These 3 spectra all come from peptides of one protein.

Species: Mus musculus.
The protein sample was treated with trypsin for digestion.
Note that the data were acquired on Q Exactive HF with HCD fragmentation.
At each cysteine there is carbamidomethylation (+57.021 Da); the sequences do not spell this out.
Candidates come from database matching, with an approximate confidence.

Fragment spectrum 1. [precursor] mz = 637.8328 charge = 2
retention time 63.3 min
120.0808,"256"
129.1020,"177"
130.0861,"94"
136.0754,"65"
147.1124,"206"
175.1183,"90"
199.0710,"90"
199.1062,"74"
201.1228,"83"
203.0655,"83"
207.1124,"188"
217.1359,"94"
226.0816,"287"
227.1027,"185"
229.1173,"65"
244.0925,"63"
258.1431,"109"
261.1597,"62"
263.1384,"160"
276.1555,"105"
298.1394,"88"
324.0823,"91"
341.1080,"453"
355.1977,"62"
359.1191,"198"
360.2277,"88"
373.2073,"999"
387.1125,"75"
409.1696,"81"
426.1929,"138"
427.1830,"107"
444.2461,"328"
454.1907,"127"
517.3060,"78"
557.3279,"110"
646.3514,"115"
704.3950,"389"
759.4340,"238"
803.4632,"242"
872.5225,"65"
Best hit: ENDLVFLAPEK [very high]
Ions assigned: y1 at 147.1124 | y2 at 276.1555 | y3 at 373.2073 | y4 at 444.2461 | y5 at 557.3279 | y6 at 704.3950 | y7 at 803.4632 | b2 at 244.0925 | b3 at 359.1191 | y1-H2O at 129.1020 | y1-NH3 at 130.0861 | y2-H2O at 258.1431 | y3-H2O at 355.1977 | b2-H2O at 226.0816 | b3-H2O at 341.1080 | b4-H2O at 454.1907 | int(PE-CO) at 199.1062 | int(DL-CO) at 201.1228 | int(PE) at 227.1027 | int(DL) at 229.1173 | int(FL) at 261.1597 | int(APE) at 298.1394 | int(LVF) at 360.2277 | imm(F) at 120.0808
Apparently also in the isolation window: DSDSILETLQR (2+, m/z 638.82): y1 at 175.1183 | b2 at 203.0655 | y4 at 517.3060 | y5 at 646.3514 | y6 at 759.4340 | y7 at 872.5225

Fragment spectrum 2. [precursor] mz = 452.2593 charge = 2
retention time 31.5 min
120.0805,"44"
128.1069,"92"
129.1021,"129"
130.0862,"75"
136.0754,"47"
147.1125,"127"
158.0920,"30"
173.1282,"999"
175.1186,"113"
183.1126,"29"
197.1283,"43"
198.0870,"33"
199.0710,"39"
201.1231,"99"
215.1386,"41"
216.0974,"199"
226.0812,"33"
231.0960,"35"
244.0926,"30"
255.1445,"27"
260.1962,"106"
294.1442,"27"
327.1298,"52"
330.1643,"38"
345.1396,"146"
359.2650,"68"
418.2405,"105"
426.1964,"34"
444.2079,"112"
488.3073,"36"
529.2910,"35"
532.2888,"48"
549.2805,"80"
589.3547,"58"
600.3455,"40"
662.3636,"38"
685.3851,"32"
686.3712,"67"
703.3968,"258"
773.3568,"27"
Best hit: SINTEVLK [very high]
Ions assigned: y1 at 147.1125 | y2 at 260.1962 | y3 at 359.2650 | y4 at 488.3073 | y5 at 589.3547 | y6 at 703.3968 | b2 at 201.1231 | y1-H2O at 129.1021 | y1-NH3 at 130.0862 | y6-H2O at 685.3851 | y6-NH3 at 686.3712 | b2-H2O at 183.1126 | a2 at 173.1282 | int(NT-H2O) at 198.0870 | int(NT) at 216.0974 | int(TE) at 231.0960 | int(NTE-H2O) at 327.1298 | int(TEV) at 330.1643 | int(NTE) at 345.1396 | int(NTEV) at 444.2079

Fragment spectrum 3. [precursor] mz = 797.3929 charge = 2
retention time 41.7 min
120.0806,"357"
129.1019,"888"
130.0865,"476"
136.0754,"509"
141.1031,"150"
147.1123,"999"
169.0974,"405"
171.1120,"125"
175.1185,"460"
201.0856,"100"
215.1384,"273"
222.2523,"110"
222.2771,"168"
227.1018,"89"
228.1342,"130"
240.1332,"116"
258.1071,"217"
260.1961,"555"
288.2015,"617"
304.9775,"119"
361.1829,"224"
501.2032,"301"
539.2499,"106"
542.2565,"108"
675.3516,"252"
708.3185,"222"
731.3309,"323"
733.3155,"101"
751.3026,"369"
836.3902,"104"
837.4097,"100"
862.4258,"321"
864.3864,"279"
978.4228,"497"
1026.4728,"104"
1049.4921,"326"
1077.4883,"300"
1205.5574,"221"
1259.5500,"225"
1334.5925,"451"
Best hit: RDNDSYINVQEIK [very high]
Ions assigned: y1 at 147.1123 | y2 at 260.1961 | b4 at 501.2032 | b6 at 751.3026 | b7 at 864.3864 | b8 at 978.4228 | b9 at 1077.4883 | b9²⁺ at 539.2499 | b10 at 1205.5574 | b11 at 1334.5925 | y1-H2O at 129.1019 | y1-NH3 at 130.0865 | a7 at 836.3902 | a9 at 1049.4921 | int(IN) at 228.1342 | int(QE) at 258.1071 | imm(Y) at 136.0754

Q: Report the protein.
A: Probable helicase senataxin (Setx, A2AKX3).